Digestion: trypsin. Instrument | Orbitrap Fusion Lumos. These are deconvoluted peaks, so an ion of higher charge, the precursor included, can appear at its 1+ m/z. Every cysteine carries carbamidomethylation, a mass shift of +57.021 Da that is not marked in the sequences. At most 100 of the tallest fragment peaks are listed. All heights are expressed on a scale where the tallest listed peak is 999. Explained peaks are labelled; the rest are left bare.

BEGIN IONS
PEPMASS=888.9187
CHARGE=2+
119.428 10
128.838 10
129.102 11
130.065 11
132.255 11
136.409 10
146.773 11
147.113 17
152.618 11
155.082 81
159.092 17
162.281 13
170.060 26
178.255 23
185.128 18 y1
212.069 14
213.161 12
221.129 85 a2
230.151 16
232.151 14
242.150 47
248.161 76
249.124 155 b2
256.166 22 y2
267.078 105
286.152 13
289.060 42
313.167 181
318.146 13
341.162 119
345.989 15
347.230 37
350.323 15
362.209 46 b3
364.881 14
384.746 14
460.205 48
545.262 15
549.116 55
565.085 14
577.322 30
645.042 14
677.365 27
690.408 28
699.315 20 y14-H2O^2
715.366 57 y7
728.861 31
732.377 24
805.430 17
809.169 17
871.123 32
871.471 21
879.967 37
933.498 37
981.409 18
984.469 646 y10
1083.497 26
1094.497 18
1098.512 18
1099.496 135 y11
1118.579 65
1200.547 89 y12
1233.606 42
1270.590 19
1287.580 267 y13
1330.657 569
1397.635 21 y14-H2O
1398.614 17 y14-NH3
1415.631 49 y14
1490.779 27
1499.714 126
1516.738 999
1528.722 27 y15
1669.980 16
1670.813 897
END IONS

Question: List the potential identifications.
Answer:
* TFLQSTDPGDTASAEAR[Label:13C(6)15N(4)] 99%

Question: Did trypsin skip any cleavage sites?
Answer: Zero.

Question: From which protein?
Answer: Zinc finger protein Aiolos (IKZF3, Q9UKT9), residues 226 to 242.

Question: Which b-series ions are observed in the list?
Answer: b2 and b3.